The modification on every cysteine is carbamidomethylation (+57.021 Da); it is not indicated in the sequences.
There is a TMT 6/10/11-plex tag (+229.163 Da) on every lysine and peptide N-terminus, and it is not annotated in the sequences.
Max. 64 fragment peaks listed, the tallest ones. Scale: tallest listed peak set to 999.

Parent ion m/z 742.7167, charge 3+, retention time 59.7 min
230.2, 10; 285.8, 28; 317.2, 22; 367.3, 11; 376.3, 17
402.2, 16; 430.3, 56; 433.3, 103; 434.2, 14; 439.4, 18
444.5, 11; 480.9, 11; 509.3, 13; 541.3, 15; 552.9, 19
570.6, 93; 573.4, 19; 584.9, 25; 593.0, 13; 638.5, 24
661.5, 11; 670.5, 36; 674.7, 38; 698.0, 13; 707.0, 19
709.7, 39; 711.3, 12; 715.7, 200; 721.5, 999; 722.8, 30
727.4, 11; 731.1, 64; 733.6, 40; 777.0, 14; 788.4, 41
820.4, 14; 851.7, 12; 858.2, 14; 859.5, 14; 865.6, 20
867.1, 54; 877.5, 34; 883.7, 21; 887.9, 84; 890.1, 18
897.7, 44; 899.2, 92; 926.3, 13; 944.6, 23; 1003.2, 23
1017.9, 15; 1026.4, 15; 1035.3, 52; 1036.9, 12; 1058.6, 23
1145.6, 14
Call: SLPFGGVGNSGM[Oxidation]GSYHGK, probability 0.99
PTMs: oxidation on M12 | Monoisotopic mass: 2225.1305 Da | Backbone bonds with an ion: 10 of 17 | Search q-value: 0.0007 | From protein: Aldehyde dehydrogenase, dimeric NADP-preferring (ALDH3A1, P30838) | Location: 399-416 | Species: Homo sapiens | Neutral mass: 2225.128 Da | Specificity: one end was not made by the enzyme
Peak annotations:
  285.8 y3²⁺
  317.2 b1
  430.3 b2
  433.3 y2
  434.2 y2 13C
  570.6 y3
  584.9 y9²⁺
  670.5 y11²⁺
  788.4 b6
  877.5 y6
  897.7 b16²⁺
  899.2 y16²⁺
  944.6 b8
  1058.6 b9
  1145.6 b10

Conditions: Sample species: Homo sapiens. Cleaved with trypsin. Fragmentation was carried out by CID, with Orbitrap Fusion Lumos as the instrument. The fragment scans are low resolution (about ±0.5 m/z).